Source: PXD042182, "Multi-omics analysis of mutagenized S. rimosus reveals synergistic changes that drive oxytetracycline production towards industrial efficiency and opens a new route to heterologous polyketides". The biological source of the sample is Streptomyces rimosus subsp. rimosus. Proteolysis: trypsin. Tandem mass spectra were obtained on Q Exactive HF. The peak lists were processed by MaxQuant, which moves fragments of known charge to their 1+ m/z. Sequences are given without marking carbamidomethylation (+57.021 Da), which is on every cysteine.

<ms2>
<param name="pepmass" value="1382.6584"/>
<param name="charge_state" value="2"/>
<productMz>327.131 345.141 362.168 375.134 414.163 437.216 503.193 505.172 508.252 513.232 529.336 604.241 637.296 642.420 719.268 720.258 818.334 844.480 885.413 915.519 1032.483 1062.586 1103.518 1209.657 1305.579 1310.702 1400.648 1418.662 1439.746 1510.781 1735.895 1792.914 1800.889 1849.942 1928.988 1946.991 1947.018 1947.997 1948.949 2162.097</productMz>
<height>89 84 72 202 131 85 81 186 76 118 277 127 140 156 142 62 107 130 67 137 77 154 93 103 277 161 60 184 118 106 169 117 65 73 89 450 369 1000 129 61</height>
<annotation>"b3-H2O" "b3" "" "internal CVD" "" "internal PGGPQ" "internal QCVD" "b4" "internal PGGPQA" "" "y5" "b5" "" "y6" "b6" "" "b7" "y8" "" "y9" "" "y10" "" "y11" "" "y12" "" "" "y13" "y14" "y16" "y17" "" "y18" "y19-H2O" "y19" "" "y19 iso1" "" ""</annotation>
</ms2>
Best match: DTQCVDVPGGPQAETFFASDLPTALK
Certainty: firm
Mods: only the fixed ones; Calculated mass: 2763.3062 Da; Intensity explained: 70%; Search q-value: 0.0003; Source protein: Esterase (SRIMR7_14750, A0ABY3Z4L6); Location: 214-239; Organism: Streptomyces rimosus; Neutral mass: 2763.302 Da; Order taken from the database: D1-Q3, P11-Q12, S19-D20, P22-K26